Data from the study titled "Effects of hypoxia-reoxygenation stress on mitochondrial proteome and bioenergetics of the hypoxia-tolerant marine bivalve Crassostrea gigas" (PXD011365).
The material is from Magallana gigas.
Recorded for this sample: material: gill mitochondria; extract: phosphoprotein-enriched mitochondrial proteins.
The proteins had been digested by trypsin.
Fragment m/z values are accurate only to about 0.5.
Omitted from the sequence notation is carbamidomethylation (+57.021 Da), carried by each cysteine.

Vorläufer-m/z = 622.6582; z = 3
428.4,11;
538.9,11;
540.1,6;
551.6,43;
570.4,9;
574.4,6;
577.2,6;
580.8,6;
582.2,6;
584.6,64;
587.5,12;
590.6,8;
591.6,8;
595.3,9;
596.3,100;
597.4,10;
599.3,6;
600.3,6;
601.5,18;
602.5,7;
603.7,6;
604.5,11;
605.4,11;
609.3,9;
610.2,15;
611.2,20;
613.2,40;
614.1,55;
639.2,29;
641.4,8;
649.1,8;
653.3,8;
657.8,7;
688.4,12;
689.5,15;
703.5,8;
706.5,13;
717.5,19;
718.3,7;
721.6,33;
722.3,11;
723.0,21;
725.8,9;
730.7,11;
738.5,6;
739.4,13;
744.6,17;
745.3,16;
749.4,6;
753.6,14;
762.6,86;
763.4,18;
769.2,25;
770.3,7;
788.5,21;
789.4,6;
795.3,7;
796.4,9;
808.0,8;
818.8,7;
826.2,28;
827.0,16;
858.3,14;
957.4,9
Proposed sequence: DVKPENLLVIDHSDGSK
Probability: 0.99
Modified residues: none
Calculated mass: 1864.9531 Da
Precursor error: -0.2 ppm
Matched intensity: 24%
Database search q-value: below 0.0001
Precursor neutral mass: 1864.953 Da
Order taken from the database: P4-L7, D11-D14, G15-K17
Assignments:
551.6	y15+++
584.6	y16+++
745.3	y7+
762.6	y14++
788.5	b14++
796.4	b7+
858.3	y8+
957.4	y9+